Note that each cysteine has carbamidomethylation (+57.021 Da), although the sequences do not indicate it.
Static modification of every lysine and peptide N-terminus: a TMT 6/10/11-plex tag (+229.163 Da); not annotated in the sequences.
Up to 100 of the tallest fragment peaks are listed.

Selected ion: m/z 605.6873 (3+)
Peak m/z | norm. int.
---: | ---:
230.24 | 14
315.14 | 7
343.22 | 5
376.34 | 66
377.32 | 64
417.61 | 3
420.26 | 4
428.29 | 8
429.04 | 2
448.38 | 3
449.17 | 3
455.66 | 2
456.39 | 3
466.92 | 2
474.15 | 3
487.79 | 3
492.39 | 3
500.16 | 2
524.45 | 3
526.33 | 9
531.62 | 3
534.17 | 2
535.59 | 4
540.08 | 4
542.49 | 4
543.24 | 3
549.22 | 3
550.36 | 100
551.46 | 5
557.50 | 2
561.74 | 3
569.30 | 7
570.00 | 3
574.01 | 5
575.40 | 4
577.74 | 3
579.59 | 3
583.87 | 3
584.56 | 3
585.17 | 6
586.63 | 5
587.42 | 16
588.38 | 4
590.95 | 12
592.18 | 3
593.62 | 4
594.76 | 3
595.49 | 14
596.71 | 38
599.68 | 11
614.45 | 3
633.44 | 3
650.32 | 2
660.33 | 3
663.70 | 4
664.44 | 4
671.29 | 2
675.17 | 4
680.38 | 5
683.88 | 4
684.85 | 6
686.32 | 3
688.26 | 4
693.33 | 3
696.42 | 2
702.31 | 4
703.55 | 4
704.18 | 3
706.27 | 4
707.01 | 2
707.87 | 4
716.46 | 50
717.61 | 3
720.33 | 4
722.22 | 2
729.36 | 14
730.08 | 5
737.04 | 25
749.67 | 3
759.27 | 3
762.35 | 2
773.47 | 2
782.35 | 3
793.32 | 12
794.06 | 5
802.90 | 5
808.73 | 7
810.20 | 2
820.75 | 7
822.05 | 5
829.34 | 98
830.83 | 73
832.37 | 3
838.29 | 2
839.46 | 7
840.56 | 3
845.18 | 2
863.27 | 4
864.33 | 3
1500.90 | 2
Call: no reliable match

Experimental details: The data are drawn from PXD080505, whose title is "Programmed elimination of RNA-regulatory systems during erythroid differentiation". Organisms in this study: Homo sapiens and Mus musculus. Recorded for this sample: material: sorted blood reticulocytes; method: TMT multiplexed, SPS-MS3 with FAIMS; fraction: BPRP fraction 11. Peptides were produced with trypsin as the protease. Which fragmentation method? CID. Fragment m/z values are accurate only to about 0.5.